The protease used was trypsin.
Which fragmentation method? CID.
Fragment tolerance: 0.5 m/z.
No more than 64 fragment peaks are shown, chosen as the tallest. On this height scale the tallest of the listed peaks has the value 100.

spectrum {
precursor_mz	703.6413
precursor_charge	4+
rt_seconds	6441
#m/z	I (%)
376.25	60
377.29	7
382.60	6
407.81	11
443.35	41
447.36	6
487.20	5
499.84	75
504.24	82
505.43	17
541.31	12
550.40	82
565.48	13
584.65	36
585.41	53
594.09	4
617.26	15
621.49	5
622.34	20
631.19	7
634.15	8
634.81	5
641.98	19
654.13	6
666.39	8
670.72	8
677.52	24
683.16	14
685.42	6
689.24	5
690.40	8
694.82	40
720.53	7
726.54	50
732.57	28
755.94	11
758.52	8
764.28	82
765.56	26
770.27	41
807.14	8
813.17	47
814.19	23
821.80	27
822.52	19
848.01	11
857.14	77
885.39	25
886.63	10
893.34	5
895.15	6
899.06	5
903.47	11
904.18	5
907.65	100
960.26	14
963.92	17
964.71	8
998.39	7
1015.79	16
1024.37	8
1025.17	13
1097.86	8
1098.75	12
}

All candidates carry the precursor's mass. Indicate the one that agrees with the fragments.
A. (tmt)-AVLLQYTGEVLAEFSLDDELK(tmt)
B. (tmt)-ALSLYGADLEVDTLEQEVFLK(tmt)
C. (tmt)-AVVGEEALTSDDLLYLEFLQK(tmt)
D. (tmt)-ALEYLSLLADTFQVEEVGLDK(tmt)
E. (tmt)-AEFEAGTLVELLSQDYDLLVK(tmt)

(C)
Matched b and y ions stand at 2 for A, 1 for B, 19 for C, 1 for D and 1 for E.

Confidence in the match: near certain, 99%
Peaks accounted for: y1 +K(tmt) at 376.25 | y2 +Q at 504.24 | y3 +L at 617.26 | y4 +F at 764.28 | y4(2+) at 382.60 | y5 +E at 893.34 | y5(2+) at 447.36 | y8(2+) +LYL at 641.98 | y10(2+) +DL at 755.94 | y12(2+) +SD at 857.14 | y13(2+) +T at 907.65 | y14(2+) +L at 963.92 | b5 at 685.42 | b7 +EA at 885.39 | b8 +L at 998.39 | b13(2+) at 765.56 | b14(2+) +L at 821.80 | b15(2+) +Y at 903.47 | b16(2+) +L at 960.26 | b17(2+) +E at 1024.37 | b18(2+) +F at 1097.86 | y2-NH3 at 487.20 | y12-H2O(2+) at 848.01 | y11(2+) or b14-H2O(2+) at 813.17 | y1 13C at 377.29 | y2 13C at 505.43